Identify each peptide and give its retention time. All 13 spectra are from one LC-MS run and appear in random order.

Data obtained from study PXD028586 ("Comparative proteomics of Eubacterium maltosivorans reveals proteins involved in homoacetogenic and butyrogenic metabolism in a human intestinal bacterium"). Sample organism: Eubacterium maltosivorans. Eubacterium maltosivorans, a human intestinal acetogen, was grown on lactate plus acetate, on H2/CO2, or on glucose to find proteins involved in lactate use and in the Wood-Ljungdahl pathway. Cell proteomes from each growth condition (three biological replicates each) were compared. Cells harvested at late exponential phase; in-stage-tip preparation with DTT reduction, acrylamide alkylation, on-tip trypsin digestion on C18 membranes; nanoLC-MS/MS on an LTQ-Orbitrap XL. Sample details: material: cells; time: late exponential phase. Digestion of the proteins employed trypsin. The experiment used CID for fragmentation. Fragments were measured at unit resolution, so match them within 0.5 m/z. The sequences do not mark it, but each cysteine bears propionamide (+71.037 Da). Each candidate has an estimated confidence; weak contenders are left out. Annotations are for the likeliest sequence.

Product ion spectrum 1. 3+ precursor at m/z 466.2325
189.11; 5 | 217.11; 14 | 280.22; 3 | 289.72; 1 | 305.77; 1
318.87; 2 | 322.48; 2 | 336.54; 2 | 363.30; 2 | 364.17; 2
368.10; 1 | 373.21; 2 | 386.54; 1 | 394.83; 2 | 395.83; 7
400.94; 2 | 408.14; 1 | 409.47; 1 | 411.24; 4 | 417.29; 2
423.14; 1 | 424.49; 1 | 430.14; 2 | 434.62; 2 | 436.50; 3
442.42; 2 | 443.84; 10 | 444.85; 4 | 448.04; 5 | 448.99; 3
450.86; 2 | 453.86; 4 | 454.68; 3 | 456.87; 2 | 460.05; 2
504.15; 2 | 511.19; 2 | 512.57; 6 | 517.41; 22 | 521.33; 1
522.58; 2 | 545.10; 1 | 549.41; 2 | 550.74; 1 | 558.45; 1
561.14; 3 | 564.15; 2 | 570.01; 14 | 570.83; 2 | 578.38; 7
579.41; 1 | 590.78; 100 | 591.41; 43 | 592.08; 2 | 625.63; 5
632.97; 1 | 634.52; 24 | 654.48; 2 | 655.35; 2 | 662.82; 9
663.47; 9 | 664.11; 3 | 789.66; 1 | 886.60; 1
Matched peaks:
* 280.22 = y5²⁺
* 443.84 = y8²⁺
* 517.41 = y9²⁺
* 590.78 = y10²⁺
* 655.35 = y11²⁺
* 217.11 = b2
* 189.11 = a2
Peptide: SEFFPTEAGQKR (98%)
RT (min): 38.7

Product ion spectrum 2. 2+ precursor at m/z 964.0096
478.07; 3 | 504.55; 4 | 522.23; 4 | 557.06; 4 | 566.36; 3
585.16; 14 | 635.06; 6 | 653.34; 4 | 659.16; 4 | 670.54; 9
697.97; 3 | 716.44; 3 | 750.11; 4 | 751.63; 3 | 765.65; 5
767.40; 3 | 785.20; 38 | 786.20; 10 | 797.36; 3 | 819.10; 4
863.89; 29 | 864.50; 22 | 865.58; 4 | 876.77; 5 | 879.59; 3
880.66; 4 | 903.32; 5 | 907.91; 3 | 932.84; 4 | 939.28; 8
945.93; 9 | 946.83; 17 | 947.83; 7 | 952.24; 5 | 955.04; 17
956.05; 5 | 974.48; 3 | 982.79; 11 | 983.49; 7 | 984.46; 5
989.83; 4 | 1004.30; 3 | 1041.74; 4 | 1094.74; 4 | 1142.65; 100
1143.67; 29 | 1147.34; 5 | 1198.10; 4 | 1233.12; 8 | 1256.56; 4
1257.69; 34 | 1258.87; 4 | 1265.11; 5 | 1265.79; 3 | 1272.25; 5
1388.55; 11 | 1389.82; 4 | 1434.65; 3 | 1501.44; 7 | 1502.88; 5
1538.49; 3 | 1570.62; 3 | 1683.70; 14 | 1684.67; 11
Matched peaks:
* 557.06 = y5
* 1142.65 = y12
* 1257.69 = y13
* 1388.55 = y14
* 863.89 = y17²⁺
* 785.20 = b7
* 939.28 = b9
* 1256.56 = b12
* 1570.62 = b16
* 1683.70 = b17
* 522.23 = b5-NH3
* 767.40 = b7-H2O
* 955.04 = p-H2O²⁺
* 786.20 = b7 isotope
* 1143.67 = y12 isotope
* 1258.87 = y13 isotope
* 1684.67 = b17 isotope
Peptide: ISPQLMDPGPGYGGSILPK (99%)
RT (min): 98.6

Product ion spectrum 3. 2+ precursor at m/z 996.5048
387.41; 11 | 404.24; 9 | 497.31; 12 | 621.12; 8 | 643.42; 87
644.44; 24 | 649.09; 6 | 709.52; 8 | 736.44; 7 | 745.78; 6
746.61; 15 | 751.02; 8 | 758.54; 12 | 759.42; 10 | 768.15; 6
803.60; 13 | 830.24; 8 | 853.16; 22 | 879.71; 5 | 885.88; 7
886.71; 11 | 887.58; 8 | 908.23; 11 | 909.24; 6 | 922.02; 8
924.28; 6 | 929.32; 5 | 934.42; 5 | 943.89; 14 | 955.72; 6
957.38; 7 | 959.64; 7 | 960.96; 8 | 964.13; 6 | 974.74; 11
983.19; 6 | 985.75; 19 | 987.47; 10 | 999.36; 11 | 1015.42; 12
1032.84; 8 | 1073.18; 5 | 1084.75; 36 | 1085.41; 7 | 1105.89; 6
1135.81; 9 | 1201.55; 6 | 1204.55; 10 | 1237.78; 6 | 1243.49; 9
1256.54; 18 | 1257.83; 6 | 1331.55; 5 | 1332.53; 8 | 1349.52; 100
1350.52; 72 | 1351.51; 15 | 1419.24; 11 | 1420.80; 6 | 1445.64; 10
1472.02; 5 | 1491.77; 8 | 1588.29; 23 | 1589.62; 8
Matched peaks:
* 404.24 = y3
* 643.42 = y6
* 758.54 = y7
* 886.71 = y8
* 985.75 = y9
* 1084.75 = y10
* 1256.54 = y12
* 803.60 = y15²⁺
* 853.16 = y16²⁺
* 387.41 = b3
* 736.44 = b6
* 908.23 = b8
* 1349.52 = b12
* 1331.55 = b12-H2O
* 1332.53 = b12-NH3
* 987.47 = p-H2O²⁺
* 644.44 = y6 isotope
* 909.24 = b8 isotope
* 1350.52 = b12 isotope
Peptide: CLVDAYGDVVKDPAAWAK (99%)
RT (min): 98.1

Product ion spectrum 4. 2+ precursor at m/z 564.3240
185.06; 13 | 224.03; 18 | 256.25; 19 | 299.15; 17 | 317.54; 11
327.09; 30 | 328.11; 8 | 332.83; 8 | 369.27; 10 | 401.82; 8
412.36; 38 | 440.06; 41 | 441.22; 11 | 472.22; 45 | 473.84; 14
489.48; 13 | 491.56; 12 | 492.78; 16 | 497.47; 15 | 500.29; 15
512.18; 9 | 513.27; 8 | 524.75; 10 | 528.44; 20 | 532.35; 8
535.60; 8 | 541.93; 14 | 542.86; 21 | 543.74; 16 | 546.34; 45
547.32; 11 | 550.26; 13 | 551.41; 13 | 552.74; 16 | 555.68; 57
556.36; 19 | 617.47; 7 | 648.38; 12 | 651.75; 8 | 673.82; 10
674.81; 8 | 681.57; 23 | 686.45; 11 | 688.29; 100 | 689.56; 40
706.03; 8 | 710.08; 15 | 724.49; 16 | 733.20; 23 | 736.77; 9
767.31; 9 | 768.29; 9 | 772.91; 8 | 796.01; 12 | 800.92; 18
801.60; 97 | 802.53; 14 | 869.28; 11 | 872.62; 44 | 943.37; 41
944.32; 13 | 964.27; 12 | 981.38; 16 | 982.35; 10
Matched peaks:
* 688.29 = y6
* 801.60 = y7
* 872.62 = y8
* 943.37 = y9
* 472.22 = y9²⁺
* 185.06 = b2
* 256.25 = b3
* 327.09 = b4
* 440.06 = b5
* 981.38 = b10
* 299.15 = a4 or y3-H2O
* 441.22 = b5 isotope
* 802.53 = y7 isotope
* 944.32 = y9 isotope
* 982.35 = b10 isotope
Peptide: LAAAIENQGLK (99%)
RT (min): 32.0

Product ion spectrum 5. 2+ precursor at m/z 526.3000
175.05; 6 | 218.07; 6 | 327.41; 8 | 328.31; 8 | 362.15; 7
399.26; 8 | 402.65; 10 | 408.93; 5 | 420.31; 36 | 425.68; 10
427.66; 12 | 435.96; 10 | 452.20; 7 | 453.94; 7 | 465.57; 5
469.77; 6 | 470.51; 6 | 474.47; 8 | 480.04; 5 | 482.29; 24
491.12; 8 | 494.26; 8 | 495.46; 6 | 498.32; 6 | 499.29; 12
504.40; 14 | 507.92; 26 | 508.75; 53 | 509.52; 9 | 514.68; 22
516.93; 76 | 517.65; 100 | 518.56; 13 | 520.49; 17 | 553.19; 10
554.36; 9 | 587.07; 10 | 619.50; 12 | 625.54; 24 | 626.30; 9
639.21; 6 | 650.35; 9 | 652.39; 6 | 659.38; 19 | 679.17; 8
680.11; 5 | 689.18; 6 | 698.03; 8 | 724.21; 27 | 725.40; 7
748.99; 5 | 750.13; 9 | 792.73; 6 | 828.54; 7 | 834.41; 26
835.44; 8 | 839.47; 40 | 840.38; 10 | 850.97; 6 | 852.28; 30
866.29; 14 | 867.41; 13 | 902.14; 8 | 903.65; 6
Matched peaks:
* 218.07 = y2
* 625.54 = y6
* 724.21 = y7
* 839.47 = y8
* 420.31 = y8²⁺
* 469.77 = y9²⁺
* 498.32 = b5
* 834.41 = b8
* 399.26 = a4
* 517.65 = p-H2O²⁺
* 725.40 = y7 isotope
* 835.44 = b8 isotope
* 840.38 = y8 isotope
Peptide: LVDVAKAHQA (99%)
RT (min): 11.1

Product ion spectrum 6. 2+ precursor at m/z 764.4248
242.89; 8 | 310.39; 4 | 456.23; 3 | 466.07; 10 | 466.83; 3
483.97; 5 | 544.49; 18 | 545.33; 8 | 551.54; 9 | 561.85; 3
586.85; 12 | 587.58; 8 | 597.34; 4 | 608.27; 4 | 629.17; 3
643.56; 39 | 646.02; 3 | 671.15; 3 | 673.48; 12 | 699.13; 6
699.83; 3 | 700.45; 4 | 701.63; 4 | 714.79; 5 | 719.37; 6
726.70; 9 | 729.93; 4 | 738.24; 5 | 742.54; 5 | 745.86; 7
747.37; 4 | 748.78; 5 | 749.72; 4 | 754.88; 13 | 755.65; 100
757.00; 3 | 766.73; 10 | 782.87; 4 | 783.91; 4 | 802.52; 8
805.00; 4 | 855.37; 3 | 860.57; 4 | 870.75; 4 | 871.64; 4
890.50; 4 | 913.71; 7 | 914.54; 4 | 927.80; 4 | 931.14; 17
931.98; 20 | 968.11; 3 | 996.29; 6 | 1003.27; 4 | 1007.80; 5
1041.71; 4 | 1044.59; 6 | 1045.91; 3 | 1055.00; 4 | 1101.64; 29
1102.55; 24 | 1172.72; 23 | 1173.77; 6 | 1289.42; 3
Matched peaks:
* 544.49 = y5
* 673.48 = y6
* 802.52 = y7
* 1044.59 = y9
* 1101.64 = y10
* 551.54 = y10²⁺
* 1172.72 = y11
* 586.85 = y11²⁺
* 643.56 = y12²⁺
* 597.34 = b6
* 726.70 = b7
* 1041.71 = b10
* 456.23 = a5
* 755.65 = p-H2O²⁺
* 545.33 = y5 isotope
* 1102.55 = y10 isotope
* 1173.77 = y11 isotope
Peptide: EIIAGIEEEGLKAR (99%)
RT (min): 71.9

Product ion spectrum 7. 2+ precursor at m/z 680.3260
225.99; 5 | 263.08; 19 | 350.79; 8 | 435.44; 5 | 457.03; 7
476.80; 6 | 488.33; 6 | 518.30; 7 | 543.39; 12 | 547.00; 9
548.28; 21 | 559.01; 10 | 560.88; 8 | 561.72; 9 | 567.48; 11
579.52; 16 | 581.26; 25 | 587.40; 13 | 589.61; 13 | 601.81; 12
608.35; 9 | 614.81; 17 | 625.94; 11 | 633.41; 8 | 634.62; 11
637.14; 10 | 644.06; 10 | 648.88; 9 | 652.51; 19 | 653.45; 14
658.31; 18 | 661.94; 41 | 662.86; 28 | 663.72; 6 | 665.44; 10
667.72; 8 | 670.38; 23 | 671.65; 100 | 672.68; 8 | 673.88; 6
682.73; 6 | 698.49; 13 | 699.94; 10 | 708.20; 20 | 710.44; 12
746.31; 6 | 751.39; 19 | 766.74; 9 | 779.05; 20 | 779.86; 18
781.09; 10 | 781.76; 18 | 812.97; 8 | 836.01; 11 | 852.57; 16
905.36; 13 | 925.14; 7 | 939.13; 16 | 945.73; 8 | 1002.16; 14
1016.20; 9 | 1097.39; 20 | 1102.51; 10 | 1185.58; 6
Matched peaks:
* 581.26 = y5
* 652.51 = y6
* 852.57 = y8
* 1097.39 = y11
* 263.08 = b2
* 708.20 = b7
* 1185.58 = b12
* 905.36 = b10-H2O
* 671.65 = p-H2O²⁺
Peptide: VYSGTAEAGSYVR (99%)
RT (min): 31.6

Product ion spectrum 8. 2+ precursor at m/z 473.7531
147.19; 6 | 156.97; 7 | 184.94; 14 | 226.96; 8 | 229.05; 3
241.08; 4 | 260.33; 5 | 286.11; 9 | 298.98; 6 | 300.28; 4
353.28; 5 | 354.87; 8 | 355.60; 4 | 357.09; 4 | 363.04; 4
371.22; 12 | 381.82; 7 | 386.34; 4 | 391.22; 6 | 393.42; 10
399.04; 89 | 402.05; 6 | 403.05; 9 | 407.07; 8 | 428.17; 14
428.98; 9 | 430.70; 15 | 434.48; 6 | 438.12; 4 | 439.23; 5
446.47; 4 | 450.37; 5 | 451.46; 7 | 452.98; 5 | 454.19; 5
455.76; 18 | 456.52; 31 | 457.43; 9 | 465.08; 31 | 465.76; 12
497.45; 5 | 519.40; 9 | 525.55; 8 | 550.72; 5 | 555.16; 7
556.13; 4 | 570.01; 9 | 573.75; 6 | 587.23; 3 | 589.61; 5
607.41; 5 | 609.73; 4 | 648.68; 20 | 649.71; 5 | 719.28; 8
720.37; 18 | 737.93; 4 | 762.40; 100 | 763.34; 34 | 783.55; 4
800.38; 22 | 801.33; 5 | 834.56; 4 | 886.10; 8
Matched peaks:
* 147.19 = y1
* 391.22 = y3
* 519.40 = y4
* 762.40 = y6
* 184.94 = b2
* 428.17 = b4
* 800.38 = b7
* 465.08 = p-H2O²⁺
* 763.34 = y6 isotope
* 801.33 = b7 isotope
Peptide: AINEQMLK (99%)
RT (min): 30.1

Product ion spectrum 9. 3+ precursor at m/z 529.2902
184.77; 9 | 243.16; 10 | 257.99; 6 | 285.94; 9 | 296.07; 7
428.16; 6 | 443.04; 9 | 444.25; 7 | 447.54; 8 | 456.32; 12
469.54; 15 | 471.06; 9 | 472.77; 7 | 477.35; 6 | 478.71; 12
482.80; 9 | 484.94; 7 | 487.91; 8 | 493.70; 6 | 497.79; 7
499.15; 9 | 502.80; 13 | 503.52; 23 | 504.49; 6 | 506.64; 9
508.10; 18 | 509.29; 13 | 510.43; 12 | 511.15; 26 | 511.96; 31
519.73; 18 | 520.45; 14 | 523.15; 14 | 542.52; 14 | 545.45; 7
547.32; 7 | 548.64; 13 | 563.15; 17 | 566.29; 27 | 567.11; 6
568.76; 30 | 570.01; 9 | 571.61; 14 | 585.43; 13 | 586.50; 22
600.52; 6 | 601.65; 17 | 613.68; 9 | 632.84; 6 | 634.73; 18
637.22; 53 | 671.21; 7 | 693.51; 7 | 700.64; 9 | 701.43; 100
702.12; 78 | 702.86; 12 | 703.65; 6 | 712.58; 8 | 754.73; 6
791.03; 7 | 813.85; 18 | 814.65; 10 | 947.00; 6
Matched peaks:
* 503.52 = y5
* 472.77 = y9²⁺
* 566.29 = y11²⁺
* 601.65 = y12²⁺
* 637.22 = y13²⁺
* 701.43 = y14²⁺
* 456.32 = b5
* 542.52 = b11²⁺
* 671.21 = b14²⁺
* 504.49 = y5 isotope
Peptide: ALEAADALKAEGISAR (99%)
RT (min): 64.5

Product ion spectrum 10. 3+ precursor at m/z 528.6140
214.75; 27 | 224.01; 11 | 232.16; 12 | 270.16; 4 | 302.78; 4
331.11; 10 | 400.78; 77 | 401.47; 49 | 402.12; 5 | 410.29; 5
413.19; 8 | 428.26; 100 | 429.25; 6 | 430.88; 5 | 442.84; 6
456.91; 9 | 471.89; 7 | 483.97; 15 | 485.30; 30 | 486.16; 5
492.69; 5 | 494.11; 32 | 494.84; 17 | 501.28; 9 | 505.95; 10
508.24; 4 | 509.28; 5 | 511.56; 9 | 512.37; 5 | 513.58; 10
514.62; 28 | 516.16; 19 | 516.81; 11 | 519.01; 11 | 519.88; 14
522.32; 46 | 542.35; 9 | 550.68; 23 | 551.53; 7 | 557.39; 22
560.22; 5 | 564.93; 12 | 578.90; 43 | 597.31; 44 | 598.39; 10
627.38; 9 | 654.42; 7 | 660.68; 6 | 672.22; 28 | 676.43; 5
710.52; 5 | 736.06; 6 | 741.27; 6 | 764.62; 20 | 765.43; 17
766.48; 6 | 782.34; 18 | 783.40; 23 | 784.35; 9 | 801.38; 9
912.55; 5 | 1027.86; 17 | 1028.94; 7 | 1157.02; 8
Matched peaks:
* 232.16 = y2
* 331.11 = y3
* 428.26 = y4
* 214.75 = y4²⁺
* 557.39 = y5
* 672.22 = y6
* 801.38 = y7
* 400.78 = y7²⁺
* 494.11 = y9²⁺
* 550.68 = y10²⁺
* 736.06 = y13²⁺
* 597.31 = b5
* 654.42 = b6
* 783.40 = b7
* 912.55 = b8
* 514.62 = b9²⁺
* 578.90 = b10²⁺
* 627.38 = b11²⁺
* 410.29 = y4-H2O
* 224.01 = b2-H2O
* 456.91 = b8²⁺ or y8-H2O²⁺
* 429.25 = y4 isotope
* 598.39 = b5 isotope
* 784.35 = b7 isotope
Peptide: LKEILGEEDEPVGR (99%)
RT (min): 44.9

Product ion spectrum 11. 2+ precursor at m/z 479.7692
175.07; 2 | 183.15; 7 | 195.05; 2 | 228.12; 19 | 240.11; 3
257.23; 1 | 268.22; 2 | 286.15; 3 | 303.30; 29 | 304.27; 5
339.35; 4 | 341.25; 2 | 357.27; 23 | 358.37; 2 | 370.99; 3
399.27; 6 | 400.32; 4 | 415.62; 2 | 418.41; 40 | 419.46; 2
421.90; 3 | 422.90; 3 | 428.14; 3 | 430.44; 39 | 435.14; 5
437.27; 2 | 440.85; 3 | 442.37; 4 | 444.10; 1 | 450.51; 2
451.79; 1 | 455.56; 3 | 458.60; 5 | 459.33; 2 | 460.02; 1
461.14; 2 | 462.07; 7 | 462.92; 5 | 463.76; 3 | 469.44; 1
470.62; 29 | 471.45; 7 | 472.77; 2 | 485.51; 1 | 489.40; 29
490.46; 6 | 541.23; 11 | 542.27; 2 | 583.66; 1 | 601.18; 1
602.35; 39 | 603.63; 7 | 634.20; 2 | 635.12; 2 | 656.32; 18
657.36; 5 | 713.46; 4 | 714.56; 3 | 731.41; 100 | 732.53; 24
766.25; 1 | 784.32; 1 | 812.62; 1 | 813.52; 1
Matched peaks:
* 303.30 = y3
* 418.41 = y4
* 489.40 = y5
* 602.35 = y6
* 731.41 = y7
* 430.44 = y8²⁺
* 357.27 = b3
* 541.23 = b5
* 656.32 = b6
* 286.15 = y3-NH3
* 339.35 = b3-H2O
* 442.37 = a4
* 228.12 = b2 or y2-H2O
* 358.37 = b3 isotope
* 419.46 = y4 isotope
* 490.46 = y5 isotope
* 542.27 = b5 isotope
* 657.36 = b6 isotope
* 732.53 = y7 isotope
Peptide: VKELADGAR (99%)
RT (min): 6.4

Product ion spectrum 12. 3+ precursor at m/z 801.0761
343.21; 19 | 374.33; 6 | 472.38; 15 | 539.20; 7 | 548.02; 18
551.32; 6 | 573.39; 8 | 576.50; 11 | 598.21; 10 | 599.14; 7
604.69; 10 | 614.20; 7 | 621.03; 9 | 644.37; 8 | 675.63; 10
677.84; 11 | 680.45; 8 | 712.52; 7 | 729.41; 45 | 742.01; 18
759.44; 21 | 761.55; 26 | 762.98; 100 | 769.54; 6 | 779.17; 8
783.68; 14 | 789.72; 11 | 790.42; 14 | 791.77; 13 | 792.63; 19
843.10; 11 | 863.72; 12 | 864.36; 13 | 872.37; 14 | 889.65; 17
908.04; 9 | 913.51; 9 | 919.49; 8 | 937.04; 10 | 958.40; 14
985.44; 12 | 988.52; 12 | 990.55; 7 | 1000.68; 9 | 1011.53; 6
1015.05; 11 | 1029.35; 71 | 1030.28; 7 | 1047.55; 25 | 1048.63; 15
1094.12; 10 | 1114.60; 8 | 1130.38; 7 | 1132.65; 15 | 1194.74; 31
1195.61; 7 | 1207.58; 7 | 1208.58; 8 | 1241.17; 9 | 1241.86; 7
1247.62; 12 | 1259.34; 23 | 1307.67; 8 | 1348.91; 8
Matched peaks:
* 374.33 = y3
* 675.63 = y6
* 790.42 = y7
* 919.49 = y8
* 990.55 = y9
* 1047.55 = y10
* 1194.74 = y11
* 1307.67 = y12
* 908.04 = y17²⁺
* 1000.68 = y20²⁺
* 1029.35 = y21²⁺
* 729.41 = y22³⁺
* 762.98 = y23³⁺
* 548.02 = b12²⁺
* 1207.58 = b13
* 604.69 = b13²⁺
* 677.84 = b14²⁺
* 742.01 = b16²⁺
* 864.36 = b18²⁺
* 913.51 = b19²⁺
* 472.38 = y4-NH3
* 576.50 = y5 or b18³⁺
* 1048.63 = y10 isotope
* 1195.61 = y11 isotope
Peptide: DTKGGAGHGSLIIFGAEDVSDAKR (99%)
RT (min): 72.3

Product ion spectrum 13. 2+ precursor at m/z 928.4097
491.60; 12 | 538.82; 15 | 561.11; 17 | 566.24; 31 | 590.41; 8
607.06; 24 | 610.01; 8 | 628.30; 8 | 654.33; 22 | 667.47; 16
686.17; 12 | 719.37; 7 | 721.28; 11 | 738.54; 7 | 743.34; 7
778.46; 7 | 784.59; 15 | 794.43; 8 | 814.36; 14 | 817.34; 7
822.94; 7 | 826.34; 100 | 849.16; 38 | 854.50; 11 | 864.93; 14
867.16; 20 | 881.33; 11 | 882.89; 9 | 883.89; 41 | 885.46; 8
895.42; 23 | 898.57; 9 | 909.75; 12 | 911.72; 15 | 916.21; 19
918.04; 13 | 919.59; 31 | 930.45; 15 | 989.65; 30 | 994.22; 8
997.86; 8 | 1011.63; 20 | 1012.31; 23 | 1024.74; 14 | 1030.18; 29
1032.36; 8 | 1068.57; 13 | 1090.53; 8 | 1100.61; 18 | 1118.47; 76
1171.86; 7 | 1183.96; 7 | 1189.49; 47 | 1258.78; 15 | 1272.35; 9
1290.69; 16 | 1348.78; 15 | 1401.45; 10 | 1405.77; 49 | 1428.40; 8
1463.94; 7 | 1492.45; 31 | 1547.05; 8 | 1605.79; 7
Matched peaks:
* 654.33 = y6
* 826.34 = y8
* 989.65 = y9
* 1118.47 = y10
* 1189.49 = y11
* 1290.69 = y12
* 1405.77 = y13
* 1492.45 = y14
* 1605.79 = y15
* 566.24 = b5
* 667.47 = b6
* 867.16 = b8
* 1012.31 = b9-H2O
* 919.59 = p-H2O²⁺
Peptide: YSISDTAEYGDYVTGSK (99%)
RT (min): 79.2